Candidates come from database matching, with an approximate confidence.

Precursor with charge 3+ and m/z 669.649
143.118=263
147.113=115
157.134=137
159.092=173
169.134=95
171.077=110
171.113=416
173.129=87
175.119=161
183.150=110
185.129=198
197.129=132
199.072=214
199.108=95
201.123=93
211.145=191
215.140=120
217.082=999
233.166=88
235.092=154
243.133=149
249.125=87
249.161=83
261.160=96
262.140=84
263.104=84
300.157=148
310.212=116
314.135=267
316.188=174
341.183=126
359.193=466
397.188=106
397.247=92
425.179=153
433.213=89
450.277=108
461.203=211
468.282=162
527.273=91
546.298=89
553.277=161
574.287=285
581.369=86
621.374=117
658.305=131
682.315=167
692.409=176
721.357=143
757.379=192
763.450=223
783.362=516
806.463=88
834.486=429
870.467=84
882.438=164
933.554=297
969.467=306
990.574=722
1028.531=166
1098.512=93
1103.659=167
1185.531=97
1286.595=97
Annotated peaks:
- 147.11: y1
- 171.11: a2
- 199.11: b2
- 262.14: y2
- 314.14: b3
- 341.18: y3-H2O
- 359.19: y3
- 425.18: TEGH internal
- 461.20: b4
- 553.28: y5
- 574.29: b5
- 682.32: y6
- 721.36: b6
- 783.36: y7
- 882.44: y8
- 969.47: y9
- 1098.51: y10
- 1185.53: y11
- 1286.60: y12
Candidate: PTDFLFTSESVTEGHPDK
Posterior probability: 0.99
PTMs: none
Calculated mass: 2005.9269 Da
Matched intensity: 33%
Backbone bonds with an ion: 15 of 17
From protein: S-adenosylmethionine synthase (metK, Q1CY83)
Order taken from the database: P1-T2, G14-H15

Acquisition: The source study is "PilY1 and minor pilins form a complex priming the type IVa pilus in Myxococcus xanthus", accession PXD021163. The sample analysed here came from Myxococcus xanthus DK 1622. Sample details: strain: DK1622 derivative. Protein cleavage by trypsin. Instrument = Q Exactive.